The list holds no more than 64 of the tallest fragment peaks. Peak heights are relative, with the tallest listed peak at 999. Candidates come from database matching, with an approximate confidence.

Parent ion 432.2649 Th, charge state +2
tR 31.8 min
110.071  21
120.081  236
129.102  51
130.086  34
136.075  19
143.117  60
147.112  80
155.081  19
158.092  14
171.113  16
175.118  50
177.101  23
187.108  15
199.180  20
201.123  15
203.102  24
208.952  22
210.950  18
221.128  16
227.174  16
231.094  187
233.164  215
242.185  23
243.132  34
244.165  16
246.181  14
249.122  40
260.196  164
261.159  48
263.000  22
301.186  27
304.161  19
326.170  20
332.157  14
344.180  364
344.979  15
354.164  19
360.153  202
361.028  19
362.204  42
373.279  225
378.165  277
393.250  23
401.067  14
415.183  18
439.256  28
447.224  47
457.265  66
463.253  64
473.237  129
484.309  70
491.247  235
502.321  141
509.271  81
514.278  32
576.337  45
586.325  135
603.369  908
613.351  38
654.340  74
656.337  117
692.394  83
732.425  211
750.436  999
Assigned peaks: y1 = 147.112, y2 = 260.196, y3 = 373.279, y4 = 502.321, y5 = 603.369, y6 = 750.436, b2 = 261.159, b3 = 362.204, b4 = 491.247, y1-H2O = 129.102, y1-NH3 = 130.086, y2-H2O = 242.185, y4-H2O = 484.309, y6-H2O = 732.425, b4-H2O = 473.237, b5-H2O = 586.325, a2 = 233.164, a4 = 463.253, LL-CO internal = 199.180, TE-CO internal = 203.102, FT-CO internal = 221.128, LL internal = 227.174, TE internal = 231.094, EL internal = 243.132, FT internal = 249.122, TEL-H2O internal = 326.170, TEL internal = 344.180, FTE-H2O internal = 360.153, FTE internal = 378.165, TELL internal = 457.265, F immonium = 120.081
Sequence: IFTELLK (confidence 0.99)
Elemental formula: C42H70N8O11; Precursor mass error: -1.3 ppm; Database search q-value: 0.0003; Observed mass: 862.515 Da; Order not fixed by the main ion series: none

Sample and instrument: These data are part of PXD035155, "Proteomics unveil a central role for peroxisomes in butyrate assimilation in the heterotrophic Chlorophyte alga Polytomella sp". This one is from Polytomella sp. SAG 198.80. Sample conditions: strain: SAG 198.80; material: cells; medium: HBP medium with butyrate (1 gC/L); time: exponential growth phase. The peptides come from proteins digested with trypsin. Note that the instrument was Q Exactive HF.